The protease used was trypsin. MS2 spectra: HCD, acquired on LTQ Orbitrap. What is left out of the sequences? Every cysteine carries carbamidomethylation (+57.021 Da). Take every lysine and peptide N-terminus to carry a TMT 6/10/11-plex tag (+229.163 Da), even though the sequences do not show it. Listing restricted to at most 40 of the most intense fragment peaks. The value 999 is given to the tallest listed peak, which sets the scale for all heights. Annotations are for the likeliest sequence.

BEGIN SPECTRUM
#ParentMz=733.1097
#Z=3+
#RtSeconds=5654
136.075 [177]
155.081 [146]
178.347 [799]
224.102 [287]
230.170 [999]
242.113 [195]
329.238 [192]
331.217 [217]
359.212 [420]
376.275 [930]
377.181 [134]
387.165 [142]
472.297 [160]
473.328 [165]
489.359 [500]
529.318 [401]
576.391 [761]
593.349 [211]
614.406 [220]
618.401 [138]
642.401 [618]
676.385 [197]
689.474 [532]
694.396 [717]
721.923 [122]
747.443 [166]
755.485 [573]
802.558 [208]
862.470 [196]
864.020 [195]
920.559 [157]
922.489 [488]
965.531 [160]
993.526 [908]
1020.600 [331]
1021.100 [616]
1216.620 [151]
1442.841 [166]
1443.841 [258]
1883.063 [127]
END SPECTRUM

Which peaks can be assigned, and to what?
376.28,y1
489.36,y2
618.40,y3
747.44,y4
862.47,y5
1442.84,y10
721.92,y10++
359.21,b1
472.30,b2
529.32,b3
642.40,b4
755.49,b5
331.22,a1
614.41,a4
230.17,intact tag
1443.84,y10 isotope

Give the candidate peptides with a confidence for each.
ELGIIPTIIRDEELK, 0.99
Likely interfering peptide: VTYTPMAPGSYLISIK, charge 3, m/z 733.76; its peaks: y3 576.39, b3 593.35, y4 689.47, b4 694.40, y5 802.56, b6 922.49, b7 993.53